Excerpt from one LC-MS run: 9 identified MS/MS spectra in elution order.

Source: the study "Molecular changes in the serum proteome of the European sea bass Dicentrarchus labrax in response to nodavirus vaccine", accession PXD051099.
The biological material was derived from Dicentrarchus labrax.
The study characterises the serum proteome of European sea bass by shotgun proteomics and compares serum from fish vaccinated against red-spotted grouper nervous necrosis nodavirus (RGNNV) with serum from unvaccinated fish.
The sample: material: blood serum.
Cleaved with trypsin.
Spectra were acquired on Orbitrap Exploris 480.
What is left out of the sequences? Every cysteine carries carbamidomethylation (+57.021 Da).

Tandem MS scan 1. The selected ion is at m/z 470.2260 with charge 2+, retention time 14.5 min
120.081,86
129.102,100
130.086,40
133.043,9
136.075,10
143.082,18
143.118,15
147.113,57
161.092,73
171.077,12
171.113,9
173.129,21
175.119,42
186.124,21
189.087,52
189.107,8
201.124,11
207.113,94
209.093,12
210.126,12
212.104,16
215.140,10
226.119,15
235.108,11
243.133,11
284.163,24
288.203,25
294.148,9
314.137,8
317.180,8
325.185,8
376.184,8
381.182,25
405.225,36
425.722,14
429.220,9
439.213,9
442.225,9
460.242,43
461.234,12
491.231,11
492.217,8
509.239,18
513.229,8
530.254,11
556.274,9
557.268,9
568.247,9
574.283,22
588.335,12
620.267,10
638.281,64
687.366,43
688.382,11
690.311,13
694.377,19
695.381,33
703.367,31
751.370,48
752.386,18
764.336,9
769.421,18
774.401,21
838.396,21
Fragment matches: 129.102 -> y_1-H2O+; 161.092 -> a_2+; 638.281 -> y_5+; 147.113 -> y_1+; 189.087 -> b_2+; 751.370 -> y_6+; 687.366 -> y_6-CH4SO+; 130.086 -> y_1-NH3+; 381.182 -> y_3+; 284.163 -> b_3-H2O+; 574.283 -> y_5-CH4SO+; 774.401 -> y_7-CH4SO+; 838.396 -> y_7+; 509.239 -> y_4+; 171.077 -> b_2-H2O+; 491.231 -> y_4-H2O+; 620.267 -> y_5-H2O+; 294.148 -> y_2+; 317.180 -> y_3-CH4SO+; 376.184 -> y_6++; 492.217 -> y_4-NH3+
Candidates:
* TSLEQSM(+15.99)K, confident, 99%
Precursor neutral mass: 938.437 Da

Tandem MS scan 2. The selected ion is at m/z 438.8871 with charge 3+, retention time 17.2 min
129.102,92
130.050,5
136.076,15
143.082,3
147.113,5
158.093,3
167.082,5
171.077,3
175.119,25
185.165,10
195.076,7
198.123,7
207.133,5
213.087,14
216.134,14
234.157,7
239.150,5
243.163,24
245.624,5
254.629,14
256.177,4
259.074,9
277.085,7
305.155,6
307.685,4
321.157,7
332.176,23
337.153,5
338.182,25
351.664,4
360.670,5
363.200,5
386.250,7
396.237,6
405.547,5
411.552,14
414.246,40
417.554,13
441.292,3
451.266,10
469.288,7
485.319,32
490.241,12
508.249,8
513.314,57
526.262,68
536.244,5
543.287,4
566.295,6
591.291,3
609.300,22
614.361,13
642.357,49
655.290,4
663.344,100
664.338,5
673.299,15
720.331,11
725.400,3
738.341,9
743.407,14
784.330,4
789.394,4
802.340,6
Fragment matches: 526.262 -> y_4+; 513.314 -> b_5+; 642.357 -> b_6+; 414.246 -> b_4+; 485.319 -> a_5+; 338.182 -> y_2+; 175.119 -> y_1+; 609.300 -> y_5-CH4SO+; 673.299 -> y_5+; 136.076 -> imm. Y; 254.629 -> y_4-H2O++; 417.554 -> p-CH4SO+++; 614.361 -> a_6+; 738.341 -> y_6-CH4SO+; 508.249 -> y_4-H2O+; 321.157 -> y_2-NH3+; 386.250 -> a_4+; 305.155 -> y_5-CH4SO++; 802.340 -> y_6+; 396.237 -> b_4-H2O+; 239.150 -> b_2-NH3+; 337.153 -> y_5++; 256.177 -> b_2+; 784.330 -> y_6-H2O+; 789.394 -> b_7+; 655.290 -> y_5-H2O+; 158.093 -> y_1-NH3+
Candidates:
* VRGTVEM(+15.99)STYR, confident, 99%
Precursor neutral mass: 1313.639 Da

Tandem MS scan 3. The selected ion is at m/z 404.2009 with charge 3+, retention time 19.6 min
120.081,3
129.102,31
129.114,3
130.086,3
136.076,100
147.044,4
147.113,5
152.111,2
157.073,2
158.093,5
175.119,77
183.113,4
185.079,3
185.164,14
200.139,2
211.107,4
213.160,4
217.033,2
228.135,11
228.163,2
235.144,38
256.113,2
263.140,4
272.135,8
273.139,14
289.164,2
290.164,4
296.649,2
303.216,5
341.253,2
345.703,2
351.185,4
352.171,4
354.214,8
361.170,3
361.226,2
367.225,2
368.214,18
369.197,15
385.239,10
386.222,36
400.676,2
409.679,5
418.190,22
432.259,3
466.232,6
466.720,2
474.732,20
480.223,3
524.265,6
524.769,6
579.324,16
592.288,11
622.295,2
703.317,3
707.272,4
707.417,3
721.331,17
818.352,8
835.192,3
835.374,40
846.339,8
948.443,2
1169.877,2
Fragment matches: 136.076 -> imm. Y; 835.374 -> y_6+; 235.144 -> a_2+; 129.102 -> y_1-H2O+; 418.190 -> y_6++; 474.732 -> y_7++; 721.331 -> y_5+; 185.164 -> internal VI-CO; 592.288 -> y_4+; 228.135 -> internal IN; 818.352 -> y_6-NH3+; 524.769 -> y_8++ iso1; 524.265 -> y_8++; 303.216 -> y_2+; 409.679 -> y_6-NH3++; 147.113 -> y_1+; 263.140 -> b_2+; 213.160 -> internal VI; 432.259 -> y_3+; 130.086 -> y_1-NH3+; 703.317 -> y_5-H2O+; 129.114 -> imm. R; 361.170 -> y_5++; 200.139 -> internal IN-CO; 296.649 -> y_4++; 152.111 -> y_2++
Candidates:
* YVINECERK, confident, 99%
Precursor neutral mass: 1209.581 Da

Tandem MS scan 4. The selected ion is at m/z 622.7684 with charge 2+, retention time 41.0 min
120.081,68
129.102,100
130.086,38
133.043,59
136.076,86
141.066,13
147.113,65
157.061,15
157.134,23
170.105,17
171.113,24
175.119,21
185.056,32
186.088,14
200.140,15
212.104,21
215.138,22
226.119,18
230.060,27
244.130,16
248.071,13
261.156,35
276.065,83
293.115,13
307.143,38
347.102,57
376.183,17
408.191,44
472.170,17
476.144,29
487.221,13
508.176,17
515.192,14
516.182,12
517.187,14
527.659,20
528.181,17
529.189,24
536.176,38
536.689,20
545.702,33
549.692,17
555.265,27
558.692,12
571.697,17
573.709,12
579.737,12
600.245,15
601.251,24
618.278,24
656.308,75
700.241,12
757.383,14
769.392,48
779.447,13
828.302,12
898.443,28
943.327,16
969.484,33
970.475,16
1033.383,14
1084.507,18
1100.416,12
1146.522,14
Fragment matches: 129.102 -> y_1-H2O+; 276.065 -> b_2+; 656.308 -> y_5+; 120.081 -> imm. F; 147.113 -> y_1+; 133.043 -> a_1+; 347.102 -> b_3+; 769.392 -> y_6+; 408.191 -> y_3+; 130.086 -> y_1-NH3+; 307.143 -> y_2+; 969.484 -> y_8+; 476.144 -> b_4+; 898.443 -> y_7+; 555.265 -> y_4+; 215.138 -> internal IT; 1084.507 -> y_9+; 248.071 -> a_2+
Candidates:
* CDAEITFTCK, confident, 99%
Precursor neutral mass: 1243.522 Da

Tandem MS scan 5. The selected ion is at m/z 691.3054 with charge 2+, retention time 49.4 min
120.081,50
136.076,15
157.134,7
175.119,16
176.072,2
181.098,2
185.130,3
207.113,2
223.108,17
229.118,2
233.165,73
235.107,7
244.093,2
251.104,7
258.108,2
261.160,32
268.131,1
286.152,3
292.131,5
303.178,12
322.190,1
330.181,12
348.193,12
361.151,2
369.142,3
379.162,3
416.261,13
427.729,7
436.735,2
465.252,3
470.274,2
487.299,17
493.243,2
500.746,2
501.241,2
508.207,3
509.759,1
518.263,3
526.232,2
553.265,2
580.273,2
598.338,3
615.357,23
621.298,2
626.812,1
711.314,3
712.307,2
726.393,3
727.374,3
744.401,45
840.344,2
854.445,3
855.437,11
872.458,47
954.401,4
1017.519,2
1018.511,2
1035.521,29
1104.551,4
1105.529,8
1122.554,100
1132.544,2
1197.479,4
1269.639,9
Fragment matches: 120.081 -> imm. F; 175.119 -> y_1+; 157.134 -> a_2+; 954.401 -> y_7+; 1197.479 -> y_9+; 185.130 -> b_2+; 711.314 -> y_5+; 840.344 -> y_6+; 580.273 -> y_4+; 322.190 -> y_2+
Candidates:
* ALDQNEMEEFR, probable, 90%
Precursor neutral mass: 1380.596 Da
Looks chimeric with: LFSYQEQALQR/2 at m/z 691.86, with 261.160 -> b_2+; 303.178 -> y_2+; 348.193 -> b_3+; 416.261 -> y_3+; 487.299 -> y_4+; 615.357 -> y_5+; 744.401 -> y_6+; 872.458 -> y_7+; 1035.521 -> y_8+; 1122.554 -> y_9+

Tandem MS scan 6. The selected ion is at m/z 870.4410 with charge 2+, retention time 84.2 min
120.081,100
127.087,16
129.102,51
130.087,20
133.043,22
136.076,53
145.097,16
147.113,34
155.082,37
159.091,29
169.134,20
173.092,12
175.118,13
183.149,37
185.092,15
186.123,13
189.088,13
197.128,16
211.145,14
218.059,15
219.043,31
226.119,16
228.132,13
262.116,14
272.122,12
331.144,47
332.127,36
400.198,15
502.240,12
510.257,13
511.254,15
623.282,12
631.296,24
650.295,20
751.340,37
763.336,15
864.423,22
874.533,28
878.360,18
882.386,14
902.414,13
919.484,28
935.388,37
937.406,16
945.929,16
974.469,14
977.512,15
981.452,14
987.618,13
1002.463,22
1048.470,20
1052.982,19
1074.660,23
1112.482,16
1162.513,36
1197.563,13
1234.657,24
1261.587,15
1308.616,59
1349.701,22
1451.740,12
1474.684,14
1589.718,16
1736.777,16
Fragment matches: 129.102 -> y_1-H2O+; 147.113 -> y_1+; 874.533 -> y_8+; 1234.657 -> y_11+; 1074.660 -> y_10+; 1349.701 -> y_12+; 133.043 -> imm. C(cam); 130.087 -> y_1-NH3+; 189.088 -> b_2+; 987.618 -> y_9+; 272.122 -> b_3-H2O+
Candidates:
* TSTTDCSLTDTLALLK, probable, 90%
Precursor neutral mass: 1738.867 Da

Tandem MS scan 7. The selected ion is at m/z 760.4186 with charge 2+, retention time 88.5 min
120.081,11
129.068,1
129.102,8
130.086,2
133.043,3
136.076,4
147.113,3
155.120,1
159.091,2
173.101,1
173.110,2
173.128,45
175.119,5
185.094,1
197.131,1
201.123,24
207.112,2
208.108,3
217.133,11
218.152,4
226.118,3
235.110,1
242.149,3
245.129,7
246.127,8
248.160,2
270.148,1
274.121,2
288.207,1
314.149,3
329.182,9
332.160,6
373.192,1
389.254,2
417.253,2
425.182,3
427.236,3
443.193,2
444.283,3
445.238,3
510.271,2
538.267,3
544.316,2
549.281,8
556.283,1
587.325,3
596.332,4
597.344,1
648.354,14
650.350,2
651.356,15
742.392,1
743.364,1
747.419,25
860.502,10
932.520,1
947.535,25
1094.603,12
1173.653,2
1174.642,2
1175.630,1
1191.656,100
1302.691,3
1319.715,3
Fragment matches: 1191.656 -> y_10+; 173.128 -> a_2+; 947.535 -> y_8+; 747.419 -> y_6+; 201.123 -> b_2+; 651.356 -> y_11-H2O++; 648.354 -> y_5+; 1094.603 -> y_9+; 120.081 -> imm. F; 217.133 -> internal PF-CO; 860.502 -> y_7+; 329.182 -> b_3+; 549.281 -> y_4+; 245.129 -> internal PF; 332.160 -> internal PFS; 175.119 -> y_1+; 596.332 -> y_10++; 133.043 -> imm. C(cam); 1302.691 -> y_11-NH3+; 242.149 -> internal LQ; 314.149 -> internal PFS-H2O; 587.325 -> y_10-H2O++; 226.118 -> internal QP; 1319.715 -> y_11+; 544.316 -> internal PFSIV; 1173.653 -> y_10-H2O+; 389.254 -> y_3+; 288.207 -> y_2+
Candidates:
* SLQPFSIVVCTLR, confident, 99%
Precursor neutral mass: 1518.823 Da

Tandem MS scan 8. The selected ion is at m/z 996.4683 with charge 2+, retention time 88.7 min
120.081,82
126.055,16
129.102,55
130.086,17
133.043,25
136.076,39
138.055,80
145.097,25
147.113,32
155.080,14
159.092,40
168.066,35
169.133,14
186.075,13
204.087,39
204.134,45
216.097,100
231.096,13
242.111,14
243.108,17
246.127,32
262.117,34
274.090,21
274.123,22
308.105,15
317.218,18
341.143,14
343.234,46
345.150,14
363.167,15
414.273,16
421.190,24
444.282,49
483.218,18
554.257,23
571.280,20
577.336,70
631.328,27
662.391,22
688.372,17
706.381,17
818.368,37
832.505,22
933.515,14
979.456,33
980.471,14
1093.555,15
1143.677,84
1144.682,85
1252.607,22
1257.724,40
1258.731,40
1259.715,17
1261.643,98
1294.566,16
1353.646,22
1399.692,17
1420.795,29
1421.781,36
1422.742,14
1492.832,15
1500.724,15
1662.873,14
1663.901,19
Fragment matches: 120.081 -> imm. F; 577.336 -> y_5+; 129.102 -> y_1-H2O+; 204.134 -> y_2+; 136.076 -> imm. Y; 262.117 -> b_2+; 147.113 -> y_1+; 133.043 -> imm. C(cam); 1252.607 -> y_10+; 1353.646 -> y_11+; 317.218 -> y_3+; 130.086 -> y_1-NH3+; 688.372 -> y_6-H2O+; 706.381 -> y_6+; 1500.724 -> y_12+; 363.167 -> b_3+
Candidates:
* FNTEFTCLCIEPYIGK, confident, 99%
Precursor neutral mass: 1990.922 Da
Looks chimeric with: TNIGNAYNPLTGIFTAPVK/2 at m/z 996.03, with 216.097 -> b_2+; 343.234 -> y_3+; 414.273 -> y_4+; 571.280 -> b_6+; 662.391 -> y_6+; 1143.677 -> y_11+; 1257.724 -> y_12+

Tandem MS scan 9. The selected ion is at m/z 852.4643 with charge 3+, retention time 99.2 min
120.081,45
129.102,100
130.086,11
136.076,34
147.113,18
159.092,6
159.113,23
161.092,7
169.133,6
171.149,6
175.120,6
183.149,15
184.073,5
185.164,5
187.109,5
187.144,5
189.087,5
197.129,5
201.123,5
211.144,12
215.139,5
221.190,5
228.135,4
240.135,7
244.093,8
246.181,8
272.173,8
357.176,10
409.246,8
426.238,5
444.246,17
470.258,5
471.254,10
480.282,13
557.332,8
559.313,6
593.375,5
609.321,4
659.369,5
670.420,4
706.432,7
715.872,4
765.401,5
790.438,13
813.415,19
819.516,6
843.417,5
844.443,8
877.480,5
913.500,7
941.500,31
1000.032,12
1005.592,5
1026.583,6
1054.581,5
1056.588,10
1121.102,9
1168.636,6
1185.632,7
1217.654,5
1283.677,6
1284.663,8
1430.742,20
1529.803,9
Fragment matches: 129.102 -> y_1-H2O+; 120.081 -> imm. F; 136.076 -> imm. Y; 941.500 -> y_8+; 159.113 -> a_2+; 1430.742 -> y_12+; 813.415 -> y_7+; 147.113 -> y_1+; 444.246 -> b_4+; 1000.032 -> y_17++; 130.086 -> y_1-NH3+; 471.254 -> y_8++; 1056.588 -> y_18++; 357.176 -> internal IDQ; 1529.803 -> y_13+; 1121.102 -> y_19++; 557.332 -> b_5+; 246.181 -> y_2+; 409.246 -> y_3+; 244.093 -> internal DQ; 913.500 -> b_8+; 1283.677 -> y_11+; 1026.583 -> b_9+; 1168.636 -> y_10+; 1054.581 -> y_9+; 187.109 -> b_2+; 470.258 -> internal IIDQ; 765.401 -> y_13++; 426.238 -> b_4-H2O+; 670.420 -> b_6+; 609.321 -> y_5+; 228.135 -> internal NL; 715.872 -> y_12++
Candidates:
* SVKEIIDQLVFDNLKGFAEYVK, confident, 98%
Precursor neutral mass: 2554.371 Da